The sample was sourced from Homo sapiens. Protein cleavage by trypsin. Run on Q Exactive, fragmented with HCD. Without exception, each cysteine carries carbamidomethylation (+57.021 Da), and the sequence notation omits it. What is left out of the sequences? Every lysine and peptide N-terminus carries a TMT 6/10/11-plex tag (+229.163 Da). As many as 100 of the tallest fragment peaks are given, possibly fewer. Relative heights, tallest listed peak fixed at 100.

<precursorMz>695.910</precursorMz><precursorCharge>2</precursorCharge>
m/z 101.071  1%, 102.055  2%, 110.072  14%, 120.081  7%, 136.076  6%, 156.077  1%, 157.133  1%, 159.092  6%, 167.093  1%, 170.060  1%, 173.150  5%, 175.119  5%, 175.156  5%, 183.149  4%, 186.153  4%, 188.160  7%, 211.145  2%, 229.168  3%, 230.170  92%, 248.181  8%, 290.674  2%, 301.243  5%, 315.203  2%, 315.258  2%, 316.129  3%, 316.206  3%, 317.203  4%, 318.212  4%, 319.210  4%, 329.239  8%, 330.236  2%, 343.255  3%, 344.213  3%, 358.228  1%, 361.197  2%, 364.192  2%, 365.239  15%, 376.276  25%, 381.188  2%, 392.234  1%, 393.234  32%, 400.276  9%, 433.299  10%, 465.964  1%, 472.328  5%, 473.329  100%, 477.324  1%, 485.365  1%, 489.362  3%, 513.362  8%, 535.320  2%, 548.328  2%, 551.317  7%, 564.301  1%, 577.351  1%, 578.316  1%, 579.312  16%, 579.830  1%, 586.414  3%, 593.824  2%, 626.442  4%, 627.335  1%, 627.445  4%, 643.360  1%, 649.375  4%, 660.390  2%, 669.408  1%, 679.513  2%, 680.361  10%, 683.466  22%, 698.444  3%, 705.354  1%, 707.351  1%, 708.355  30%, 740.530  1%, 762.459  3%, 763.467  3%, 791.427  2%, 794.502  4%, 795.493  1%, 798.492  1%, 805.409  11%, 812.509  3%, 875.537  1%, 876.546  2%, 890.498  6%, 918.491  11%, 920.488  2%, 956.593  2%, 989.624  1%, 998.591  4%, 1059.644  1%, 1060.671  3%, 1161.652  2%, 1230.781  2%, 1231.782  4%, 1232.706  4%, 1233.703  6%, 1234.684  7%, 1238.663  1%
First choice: YWEPIPK
Reliability: 99%
Modifications: only the fixed ones
Molecular formula: C63[13C]8H105N11[15N]2O15
Calculated mass: 1389.8062 Da
Bond coverage: 6 of 6
Source protein: Nurim (NRM, Q8IXM6)
Residues: 115-121
Protein's organism: Homo sapiens
Order not shown by the fragments: none
Marked peaks: 102.055: E immonium, 136.076: Y immonium, 159.092: W immonium, 183.149: PI-CO internal, 211.145: PI internal, 230.170: tag ion, 316.129: WE internal, 365.239: a1, 376.276: y1, 393.234: b1, 473.329: y2, 551.317: a2, 579.312: b2, 586.414: y3, 680.361: a3, 683.466: y4, 708.355: b3, 794.502: y5-H2O, 805.409: b4, 812.509: y5, 890.498: a5, 918.491: b5, 998.591: y6